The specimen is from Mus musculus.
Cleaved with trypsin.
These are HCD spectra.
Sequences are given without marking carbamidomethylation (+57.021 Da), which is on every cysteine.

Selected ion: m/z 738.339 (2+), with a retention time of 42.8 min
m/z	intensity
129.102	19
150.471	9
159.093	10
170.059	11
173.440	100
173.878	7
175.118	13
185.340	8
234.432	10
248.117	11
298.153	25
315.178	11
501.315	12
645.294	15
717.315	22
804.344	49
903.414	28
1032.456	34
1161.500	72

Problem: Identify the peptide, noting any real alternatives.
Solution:
  WKEEVSGGNGPCR - high, 99%

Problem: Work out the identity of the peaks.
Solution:
* 159.093 = imm W
* 175.118 = y1
* 298.153 = b2-NH3
* 315.178 = b2
* 645.294 = y12++
* 717.315 = y7
* 804.344 = y8
* 903.414 = y9
* 1032.456 = y10
* 1161.500 = y11

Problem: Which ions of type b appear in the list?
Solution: b2.

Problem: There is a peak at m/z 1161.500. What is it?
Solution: The peak at m/z 1161.500 is y11: the last 11 residues (EEVSGGNGPCR), charge 1+.

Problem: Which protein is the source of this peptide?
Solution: Pericentrin (Pcnt, P48725), residues 2505 to 2517.

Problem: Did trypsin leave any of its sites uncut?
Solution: The peptide has 1, after K2.